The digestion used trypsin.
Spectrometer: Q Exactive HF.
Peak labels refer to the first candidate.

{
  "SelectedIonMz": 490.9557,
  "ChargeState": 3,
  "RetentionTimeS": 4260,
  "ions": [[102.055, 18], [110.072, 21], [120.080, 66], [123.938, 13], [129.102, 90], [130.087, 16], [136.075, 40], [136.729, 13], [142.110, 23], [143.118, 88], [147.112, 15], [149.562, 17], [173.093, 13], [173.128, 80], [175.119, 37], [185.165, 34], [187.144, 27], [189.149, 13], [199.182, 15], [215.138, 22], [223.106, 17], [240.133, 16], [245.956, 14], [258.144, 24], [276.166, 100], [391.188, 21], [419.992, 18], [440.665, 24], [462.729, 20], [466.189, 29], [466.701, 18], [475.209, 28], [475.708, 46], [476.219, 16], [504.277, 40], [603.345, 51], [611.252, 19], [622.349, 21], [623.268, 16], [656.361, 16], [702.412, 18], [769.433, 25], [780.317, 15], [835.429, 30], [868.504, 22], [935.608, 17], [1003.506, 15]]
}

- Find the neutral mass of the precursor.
  The value is 1469.845 Da, the product of (m/z − 1.00728) and 3.

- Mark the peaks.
  175.119: y1, 276.166: y2, 504.277: y4, 603.345: y5, 702.412: y6, 656.361: b6, 185.165: a2, 102.055: E immonium

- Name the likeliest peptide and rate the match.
  - VLEKEGLVVIDTR 0.99

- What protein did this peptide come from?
  GntR family transcriptional regulator (BATR1942_18410, A0ABM5M364), residues 56 to 68.

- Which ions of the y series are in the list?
  y1, y2, y4, y5 and y6.

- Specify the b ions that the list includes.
  b6.

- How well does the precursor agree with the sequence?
  Calculated m/z: 490.9557; error: 0.0 ppm.